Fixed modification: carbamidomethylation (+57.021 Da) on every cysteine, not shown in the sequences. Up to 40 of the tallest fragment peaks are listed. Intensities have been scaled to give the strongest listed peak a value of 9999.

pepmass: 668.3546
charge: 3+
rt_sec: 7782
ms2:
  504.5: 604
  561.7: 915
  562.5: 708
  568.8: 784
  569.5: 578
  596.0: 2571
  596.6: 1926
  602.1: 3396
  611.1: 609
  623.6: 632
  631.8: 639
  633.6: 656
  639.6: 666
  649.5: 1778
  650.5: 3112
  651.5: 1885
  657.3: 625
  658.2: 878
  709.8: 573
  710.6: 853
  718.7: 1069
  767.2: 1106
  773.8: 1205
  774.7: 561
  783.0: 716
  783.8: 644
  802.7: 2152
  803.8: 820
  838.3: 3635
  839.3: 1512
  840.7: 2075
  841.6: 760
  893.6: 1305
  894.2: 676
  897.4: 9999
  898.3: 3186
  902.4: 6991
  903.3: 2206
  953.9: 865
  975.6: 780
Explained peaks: 710.6 [y12++] | 767.2 [y13++ +L] | 802.7 [y14++ +A] | 838.3 [y15++ +A] | 902.4 [y16++ +Q] | 602.1 [y16+++]
Match: SIQAALDSAYKELTDLHK
P(correct): 0.90
Other contenders: nothing close
Calculated mass: 2002.0371 Da | Precursor mass error: +2.4 ppm | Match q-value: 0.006 | Protein: TATA element modulatory factor (TMF1, P82094) | Residues: 655-672 | Taxon: Homo sapiens | Measured neutral mass: 2002.042 Da | Order taken from the database: S1-I2, D7-K18

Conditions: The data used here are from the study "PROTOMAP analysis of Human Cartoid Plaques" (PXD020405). The specimen is from Homo sapiens. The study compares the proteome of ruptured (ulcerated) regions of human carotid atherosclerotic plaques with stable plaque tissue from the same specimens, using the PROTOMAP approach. Conditions of this sample: material: carotid atherosclerotic plaque tissue; clinical group: carotid atherosclerosis; method: SDS-PAGE in-gel tryptic digest, label-free LC-MS/MS; fraction: gel band 3. Enzyme: trypsin. Fragmentation technique: CID. Fragments were measured at unit resolution, so match them within 0.5 m/z.